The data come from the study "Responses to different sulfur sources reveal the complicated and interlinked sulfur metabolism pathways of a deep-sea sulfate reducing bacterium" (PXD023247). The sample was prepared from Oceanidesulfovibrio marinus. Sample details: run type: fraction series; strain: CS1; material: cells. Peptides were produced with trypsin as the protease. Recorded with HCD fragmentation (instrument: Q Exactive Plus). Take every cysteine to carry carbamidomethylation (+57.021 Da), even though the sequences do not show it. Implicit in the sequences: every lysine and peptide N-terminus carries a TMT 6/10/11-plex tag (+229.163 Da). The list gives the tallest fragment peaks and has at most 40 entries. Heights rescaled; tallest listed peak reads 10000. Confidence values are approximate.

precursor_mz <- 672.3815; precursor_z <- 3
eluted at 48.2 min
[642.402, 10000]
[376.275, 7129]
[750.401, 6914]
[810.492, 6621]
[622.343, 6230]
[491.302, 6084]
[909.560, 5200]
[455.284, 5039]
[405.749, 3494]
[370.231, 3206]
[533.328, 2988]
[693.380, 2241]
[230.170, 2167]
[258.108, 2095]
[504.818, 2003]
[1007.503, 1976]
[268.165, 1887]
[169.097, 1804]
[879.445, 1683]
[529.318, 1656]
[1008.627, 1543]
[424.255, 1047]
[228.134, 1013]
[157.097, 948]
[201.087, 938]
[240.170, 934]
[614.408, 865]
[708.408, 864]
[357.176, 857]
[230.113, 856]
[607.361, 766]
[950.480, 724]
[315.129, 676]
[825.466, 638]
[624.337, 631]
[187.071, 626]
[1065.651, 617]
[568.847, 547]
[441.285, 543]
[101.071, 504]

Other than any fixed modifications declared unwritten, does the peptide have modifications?
No, none to report.

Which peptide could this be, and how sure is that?
ELGIPAVVGAEGAMDK
Probability correct: 99%

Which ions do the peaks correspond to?
157.097	internal-VG
169.097	internal-PA
187.071	internal-EG
201.087	internal-AE
228.134	internal-VGA
230.170	tag ion
258.108	internal-GAE
268.165	internal-GIP
315.129	internal-GAEG
357.176	internal-VGAE
376.275	y1
424.255	internal-PAVVG
491.302	y2
529.318	b3
614.408	a4
622.343	y3
642.402	b4
693.380	y4
750.401	y5
810.492	b6
879.445	y6
909.560	b7
950.480	y7
1007.503	y8
1008.627	b8
1065.651	b9

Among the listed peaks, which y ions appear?
y1, y2, y3, y4, y5, y6, y7 and y8.

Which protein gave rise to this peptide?
Phosphoenolpyruvate synthase (ppsA, A0ABX6NM34), residues 427 to 442; it is shared, with other genes numbering 1.

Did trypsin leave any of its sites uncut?
Missed cleavages: none.

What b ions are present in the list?
b3, b4, b6, b7, b8 and b9.